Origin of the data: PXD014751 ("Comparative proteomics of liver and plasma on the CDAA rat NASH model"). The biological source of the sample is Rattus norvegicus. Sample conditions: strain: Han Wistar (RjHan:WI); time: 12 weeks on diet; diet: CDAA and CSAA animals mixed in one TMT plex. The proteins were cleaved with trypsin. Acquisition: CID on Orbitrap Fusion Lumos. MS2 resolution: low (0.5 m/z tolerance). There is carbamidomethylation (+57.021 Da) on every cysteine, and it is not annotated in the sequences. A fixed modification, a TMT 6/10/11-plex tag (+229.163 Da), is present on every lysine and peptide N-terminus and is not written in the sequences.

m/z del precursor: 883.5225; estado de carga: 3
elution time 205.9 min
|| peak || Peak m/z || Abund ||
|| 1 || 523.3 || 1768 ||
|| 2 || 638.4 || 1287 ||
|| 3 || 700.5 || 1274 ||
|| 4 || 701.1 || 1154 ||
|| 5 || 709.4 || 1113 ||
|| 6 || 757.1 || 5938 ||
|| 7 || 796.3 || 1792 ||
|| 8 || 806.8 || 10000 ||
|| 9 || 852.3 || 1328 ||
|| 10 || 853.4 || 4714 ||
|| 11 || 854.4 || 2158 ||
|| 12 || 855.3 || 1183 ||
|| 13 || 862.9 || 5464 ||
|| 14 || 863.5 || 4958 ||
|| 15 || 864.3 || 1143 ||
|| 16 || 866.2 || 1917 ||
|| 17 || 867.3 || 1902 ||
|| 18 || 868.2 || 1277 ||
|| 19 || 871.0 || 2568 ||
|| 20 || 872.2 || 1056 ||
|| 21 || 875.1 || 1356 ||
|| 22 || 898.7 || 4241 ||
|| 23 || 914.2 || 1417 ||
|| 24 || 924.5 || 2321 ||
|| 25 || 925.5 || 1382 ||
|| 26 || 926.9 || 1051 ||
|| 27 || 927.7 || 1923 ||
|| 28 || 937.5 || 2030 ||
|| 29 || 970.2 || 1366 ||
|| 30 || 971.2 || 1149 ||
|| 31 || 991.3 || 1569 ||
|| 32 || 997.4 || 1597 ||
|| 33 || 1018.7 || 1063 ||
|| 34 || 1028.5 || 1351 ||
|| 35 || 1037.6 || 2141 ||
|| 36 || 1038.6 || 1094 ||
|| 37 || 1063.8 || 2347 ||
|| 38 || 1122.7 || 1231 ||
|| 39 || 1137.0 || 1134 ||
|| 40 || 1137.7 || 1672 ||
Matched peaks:
| m/z | ion |
|---|---|
| 523.3 | y2 +FK |
| 638.4 | y3 +D |
| 709.4 | y4 +A |
| 796.3 | y5 +S |
| 853.4 | y6 +G |
| 924.5 | y7 +A |
| 1037.6 | y8 +L |
| 700.5 | b10++ |
| 757.1 | b11++ +L |
| 806.8 | b12++ +V |
| 862.9 | b13++ +L |
| 898.7 | b14++ +A |
| 1063.8 | b18++ |
| 854.4 | y6 isotope |
| 925.5 | y7 isotope |
| 1038.6 | y8 isotope |
Match: ISGDKVNVAGLVLAGSADFK
Certainty: 90%
Mods: only the fixed ones
Calculated monoisotopic mass: 2647.5517 Da
Intensity explained: 56%
Cleavage: one end was not made by the enzyme